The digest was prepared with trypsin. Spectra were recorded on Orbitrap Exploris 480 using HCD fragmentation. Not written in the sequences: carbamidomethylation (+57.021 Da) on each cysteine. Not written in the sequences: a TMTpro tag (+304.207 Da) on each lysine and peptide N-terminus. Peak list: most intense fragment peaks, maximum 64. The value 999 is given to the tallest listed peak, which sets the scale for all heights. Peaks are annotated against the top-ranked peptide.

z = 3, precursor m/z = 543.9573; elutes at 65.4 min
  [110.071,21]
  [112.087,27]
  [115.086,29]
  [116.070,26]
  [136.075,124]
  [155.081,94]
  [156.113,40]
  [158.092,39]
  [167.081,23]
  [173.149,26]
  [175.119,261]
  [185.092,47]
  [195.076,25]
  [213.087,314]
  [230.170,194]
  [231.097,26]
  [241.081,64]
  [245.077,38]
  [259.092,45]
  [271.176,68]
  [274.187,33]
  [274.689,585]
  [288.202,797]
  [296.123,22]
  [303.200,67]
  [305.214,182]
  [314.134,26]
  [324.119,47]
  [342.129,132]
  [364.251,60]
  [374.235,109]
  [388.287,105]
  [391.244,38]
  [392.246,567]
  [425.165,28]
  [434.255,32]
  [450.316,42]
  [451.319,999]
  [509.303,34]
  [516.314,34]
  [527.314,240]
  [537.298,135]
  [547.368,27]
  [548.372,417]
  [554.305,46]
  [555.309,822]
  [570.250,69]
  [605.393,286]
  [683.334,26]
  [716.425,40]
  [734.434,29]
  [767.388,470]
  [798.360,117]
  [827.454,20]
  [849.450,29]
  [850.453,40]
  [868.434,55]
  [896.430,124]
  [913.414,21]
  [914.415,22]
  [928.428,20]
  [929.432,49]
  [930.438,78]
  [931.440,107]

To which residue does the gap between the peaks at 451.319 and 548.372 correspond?
Gap: 97.053 | Match: proline (P) | Residue mass: 97.053

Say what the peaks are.
ion	m/z
imm(Y)	136.075
int GP	155.081
int PD-CO	185.092
int PD	213.087
int EE-CO	231.097
int EE-H2O	241.081
int DE	245.077
int EE	259.092
y2++	274.689
y3++	303.200
cleaved tag	305.214
int PDE-H2O	324.119
int PDE	342.129
a1+	364.251
b1+	392.246
y1+	451.319
a2+	527.314
b2-H2O+	537.298
y2+	548.372
b2+	555.309
y3+	605.393
y4-H2O+	716.425
y4+	734.434
b4+	767.388
a5+	868.434
b5+	896.430

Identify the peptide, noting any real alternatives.
1. SYPDEEGPK, 99%

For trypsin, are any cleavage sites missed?
None present.

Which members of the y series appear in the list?
y1, y2, y3 and y4.

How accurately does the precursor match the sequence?
Calculation gives m/z 543.9587, hence an error of -2.6 ppm.

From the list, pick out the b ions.
b1, b2, b4 and b5.